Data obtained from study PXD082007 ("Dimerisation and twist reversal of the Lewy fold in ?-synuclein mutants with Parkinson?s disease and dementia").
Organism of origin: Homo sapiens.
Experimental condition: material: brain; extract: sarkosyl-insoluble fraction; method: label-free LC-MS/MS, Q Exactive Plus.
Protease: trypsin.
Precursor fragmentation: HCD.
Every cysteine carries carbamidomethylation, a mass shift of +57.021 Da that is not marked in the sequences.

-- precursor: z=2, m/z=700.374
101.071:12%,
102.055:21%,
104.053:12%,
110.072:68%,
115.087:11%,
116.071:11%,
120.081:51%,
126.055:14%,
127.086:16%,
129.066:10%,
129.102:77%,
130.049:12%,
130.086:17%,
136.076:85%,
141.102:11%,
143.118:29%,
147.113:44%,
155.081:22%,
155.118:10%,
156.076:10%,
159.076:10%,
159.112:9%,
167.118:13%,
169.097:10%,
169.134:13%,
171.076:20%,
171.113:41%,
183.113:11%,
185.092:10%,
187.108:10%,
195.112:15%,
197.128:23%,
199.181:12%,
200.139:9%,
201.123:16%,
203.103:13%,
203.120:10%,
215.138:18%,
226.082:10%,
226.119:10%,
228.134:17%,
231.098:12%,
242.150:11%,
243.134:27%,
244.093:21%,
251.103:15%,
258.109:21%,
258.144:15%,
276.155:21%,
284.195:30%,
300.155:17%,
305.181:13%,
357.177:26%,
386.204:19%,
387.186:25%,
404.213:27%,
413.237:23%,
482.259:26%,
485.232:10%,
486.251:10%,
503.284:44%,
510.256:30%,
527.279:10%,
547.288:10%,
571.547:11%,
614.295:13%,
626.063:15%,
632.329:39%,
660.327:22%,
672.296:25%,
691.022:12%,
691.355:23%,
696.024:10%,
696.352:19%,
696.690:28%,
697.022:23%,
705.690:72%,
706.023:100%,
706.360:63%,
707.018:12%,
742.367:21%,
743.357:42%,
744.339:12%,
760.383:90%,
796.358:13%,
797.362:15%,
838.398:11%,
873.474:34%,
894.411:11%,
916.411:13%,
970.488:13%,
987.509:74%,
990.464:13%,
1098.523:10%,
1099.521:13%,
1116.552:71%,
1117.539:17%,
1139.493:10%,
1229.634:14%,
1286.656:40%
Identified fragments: 101.071 [immonium Q], 102.055 [immonium E], 129.102 [y1-H2O], 130.086 [y1-NH3], 143.118 [a2], 147.113 [y1], 171.113 [b2], 258.144 [y2-H2O], 276.155 [y2], 284.195 [b3], 300.155 [internal GIE], 357.177 [internal IEN], 386.204 [y3-H2O], 387.186 [y3-NH3], 404.213 [y3], 413.237 [b4], 485.232 [internal ENIQ], 486.251 [y4-NH3], 503.284 [y4], 510.256 [b5-NH3], 527.279 [b5], 632.329 [y5], 742.367 [y6-H2O], 743.357 [y6-NH3], 760.383 [y6], 873.474 [y7], 970.488 [y8-NH3], 987.509 [y8], 1099.521 [y9-NH3], 1116.552 [y9], 1229.634 [y10], 1286.656 [y11]
Assignment: IGIENIQEVQEK - 99%
Bond coverage: 11 of 11 | Neutral mass: 1398.733 Da